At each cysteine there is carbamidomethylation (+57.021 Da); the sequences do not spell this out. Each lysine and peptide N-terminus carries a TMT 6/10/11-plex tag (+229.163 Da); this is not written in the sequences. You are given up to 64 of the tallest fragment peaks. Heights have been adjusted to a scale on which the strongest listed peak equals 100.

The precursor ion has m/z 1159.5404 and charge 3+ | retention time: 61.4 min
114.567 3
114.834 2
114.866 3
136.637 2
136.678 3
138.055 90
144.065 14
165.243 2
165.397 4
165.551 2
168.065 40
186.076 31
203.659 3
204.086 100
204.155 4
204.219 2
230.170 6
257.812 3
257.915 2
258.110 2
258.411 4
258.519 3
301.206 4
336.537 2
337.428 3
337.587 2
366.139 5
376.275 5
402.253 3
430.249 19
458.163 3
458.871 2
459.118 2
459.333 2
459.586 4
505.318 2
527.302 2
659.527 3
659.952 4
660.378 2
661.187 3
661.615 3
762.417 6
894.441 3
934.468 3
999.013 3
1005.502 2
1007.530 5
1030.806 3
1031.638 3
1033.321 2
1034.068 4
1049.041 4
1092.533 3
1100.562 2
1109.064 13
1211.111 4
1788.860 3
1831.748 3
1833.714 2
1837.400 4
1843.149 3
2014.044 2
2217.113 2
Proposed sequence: AEPPLN[+1460.5288]ASAGDQEEK isolated at M+2
Match confidence: 90%
Modified residues: an N-glycan of composition HexNAc4Hex4 on N6; Theoretical neutral mass: 3473.5708 Da; Bonds covered: 9 of 14; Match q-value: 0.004; Protein match: Hypoxia up-regulated protein 1 (Hyou1, Q9JKR6); Taxon: Mus musculus; Residues the ladder does not order: P4-A7, G10-D11, Q12-E13
Annotated peaks: 138.055: HexNAc fragment, 144.065: HexNAc fragment, 168.065: HexNAc-2H2O, 186.076: HexNAc-H2O, 204.086: HexNAc, 230.170: tag ion, 258.110: int. QE, 301.206: b1, 366.139: HexHexNAc, 376.275: y1, 402.253: a2, 430.249: b2, 505.318: y2, 527.302: b3, 762.417: y4, 934.468: y6, 1005.502: y7, 1007.530: Y0²⁺, 1092.533: y8, 1109.064: Y1²⁺, 2014.044: Y0, 2217.113: Y1

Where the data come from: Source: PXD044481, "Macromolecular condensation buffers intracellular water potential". organism=Mus musculus. Primary mouse lung fibroblasts were adapted for two weeks to different temperatures and medium osmolarities to study proteome and phosphoproteome adaptation to changes in water potential. Ten samples (five conditions in duplicate) were TMT-labelled, pooled and fractionated. Experimental condition: material: primary lung fibroblasts; tmt channels: control, hypoosmotic, hyperosmotic, low temperature, high temperature (duplicates) mixed in one run. The protease here was trypsin. Instrument: Q Exactive, HCD.